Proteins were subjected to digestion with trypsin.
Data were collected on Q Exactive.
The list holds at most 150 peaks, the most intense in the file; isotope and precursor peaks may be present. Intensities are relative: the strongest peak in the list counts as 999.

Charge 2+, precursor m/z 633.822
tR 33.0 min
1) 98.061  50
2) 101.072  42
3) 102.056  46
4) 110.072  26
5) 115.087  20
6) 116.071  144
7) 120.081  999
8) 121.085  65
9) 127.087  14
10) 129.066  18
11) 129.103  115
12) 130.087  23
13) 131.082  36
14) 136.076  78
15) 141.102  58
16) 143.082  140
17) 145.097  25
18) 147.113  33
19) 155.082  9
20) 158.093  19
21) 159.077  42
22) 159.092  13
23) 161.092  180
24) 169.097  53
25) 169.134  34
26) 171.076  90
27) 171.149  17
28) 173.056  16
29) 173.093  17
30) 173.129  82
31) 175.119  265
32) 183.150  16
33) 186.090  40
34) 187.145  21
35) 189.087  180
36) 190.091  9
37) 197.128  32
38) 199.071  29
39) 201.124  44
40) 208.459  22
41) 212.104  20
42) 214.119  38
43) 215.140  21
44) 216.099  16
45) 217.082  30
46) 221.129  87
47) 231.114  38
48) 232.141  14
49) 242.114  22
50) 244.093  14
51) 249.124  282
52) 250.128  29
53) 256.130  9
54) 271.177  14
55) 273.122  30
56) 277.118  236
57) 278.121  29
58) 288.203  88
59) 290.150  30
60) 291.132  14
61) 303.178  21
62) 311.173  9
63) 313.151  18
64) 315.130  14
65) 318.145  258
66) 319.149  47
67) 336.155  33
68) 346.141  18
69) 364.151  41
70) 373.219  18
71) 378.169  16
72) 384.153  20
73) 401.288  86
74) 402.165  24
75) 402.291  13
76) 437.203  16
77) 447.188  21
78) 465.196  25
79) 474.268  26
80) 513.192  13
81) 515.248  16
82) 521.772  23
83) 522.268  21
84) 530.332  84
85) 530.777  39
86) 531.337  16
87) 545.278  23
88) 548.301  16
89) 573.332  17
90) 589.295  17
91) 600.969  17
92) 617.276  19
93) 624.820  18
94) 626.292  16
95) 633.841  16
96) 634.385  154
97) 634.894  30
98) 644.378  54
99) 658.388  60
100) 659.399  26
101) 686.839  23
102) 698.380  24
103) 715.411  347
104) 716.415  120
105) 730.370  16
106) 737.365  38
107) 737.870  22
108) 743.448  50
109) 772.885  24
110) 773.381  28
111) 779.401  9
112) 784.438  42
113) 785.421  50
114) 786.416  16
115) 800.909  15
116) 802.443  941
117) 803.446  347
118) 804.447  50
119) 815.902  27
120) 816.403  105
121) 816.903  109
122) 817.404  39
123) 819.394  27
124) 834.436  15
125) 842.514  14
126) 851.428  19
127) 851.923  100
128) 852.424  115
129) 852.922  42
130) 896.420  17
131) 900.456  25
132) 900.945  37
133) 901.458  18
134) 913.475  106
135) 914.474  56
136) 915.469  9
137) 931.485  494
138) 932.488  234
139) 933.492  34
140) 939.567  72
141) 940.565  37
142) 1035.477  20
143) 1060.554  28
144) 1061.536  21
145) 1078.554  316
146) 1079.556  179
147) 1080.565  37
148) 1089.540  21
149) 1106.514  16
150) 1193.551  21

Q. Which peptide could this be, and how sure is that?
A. STFESGQELIR
Estimated probability: 99%

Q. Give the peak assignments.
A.
120.081  F immonium
802.443  y7
931.485  y8
715.411  y6
803.446  y7 iso1
1078.554  y9
249.124  int TF
175.119  y1
318.145  b3-H2O
277.118  int FE
932.488  y8 iso1
161.092  a2
189.087  b2
1079.556  y9 iso1
716.415  y6 iso1
913.475  y8-H2O
171.076  b2-H2O
288.203  y2
221.129  int TF-CO
401.288  y3
530.332  y4
121.085  F immonium iso1
658.388  y5
914.474  y8-H2O iso1
785.421  y7-NH3
804.447  y7 iso2
319.149  b3-H2O iso1
102.056  E immonium
101.072  Q immonium
784.438  y7-H2O
364.151  int FES
530.777  y9-H2O(2+)
231.114  int TF-H2O
1080.565  y9 iso2
933.492  y8 iso2
336.155  b3
217.082  int ES
273.122  int SGQ
278.121  int FE iso1
199.071  int ES-H2O
250.128  int TF iso1
465.196  b4
402.165  int ESGQ
698.380  y6-NH3
1061.536  y9-NH3
447.188  b4-H2O
158.093  y1-NH3
624.820  precursor-H2O(2+)
346.141  int FES-H2O
437.203  a4
531.337  y4 iso1
378.169  int TFE
315.130  int GQE
271.177  y2-NH3
402.291  y3 iso1
190.091  b2 iso1

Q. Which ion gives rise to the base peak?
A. The ion at m/z 120.081 is F immonium, corresponding to the immonium ion of phenylalanine.

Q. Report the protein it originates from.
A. Multidrug transporter (WJ35_03795, A0A1B4LAS3, Burkholderia ubonensis), residues 450 to 460; number of other genes with the same peptide: 14.